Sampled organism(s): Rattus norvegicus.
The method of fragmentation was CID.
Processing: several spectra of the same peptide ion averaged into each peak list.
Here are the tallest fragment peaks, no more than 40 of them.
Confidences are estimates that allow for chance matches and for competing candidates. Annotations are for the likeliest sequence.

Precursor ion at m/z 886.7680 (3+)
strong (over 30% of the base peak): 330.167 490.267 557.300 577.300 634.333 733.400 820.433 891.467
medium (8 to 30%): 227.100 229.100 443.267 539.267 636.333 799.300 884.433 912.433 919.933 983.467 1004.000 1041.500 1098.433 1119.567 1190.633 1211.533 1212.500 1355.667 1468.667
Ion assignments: 490.267 = y4; 577.300 = y5 +S; 634.333 = y6 +G; 733.400 = y7 +V; 820.433 = y8 +S; 891.467 = y9 +A; 1119.567 = y11 +DI; 1190.633 = y12 +A; 330.167 = b3 +TDL; 443.267 = b4 +L; 557.300 = b5 +N; 912.433 = b8 +PEE; 983.467 = b9 +A; 1468.667 = b13; 539.267 = b5-18; 636.333 = b6-18; 884.433 = a8; 227.100 = internal-PE
Proposed peptides:
* TDLLNPEEAEDQLADIASVGSPFAR (prob. 0.99)
PTMs: none; Elemental formula: C114H180N30O43; Calculated monoisotopic mass: 2657.2821 Da; From protein: Voltage-dependent P/Q-type calcium channel subunit alpha-1A (Cacna1a, P54282); Species: Rattus norvegicus; Stretches of unproven order: T1-L3, P6-E8, E10-L13, D15-I16, P22-R25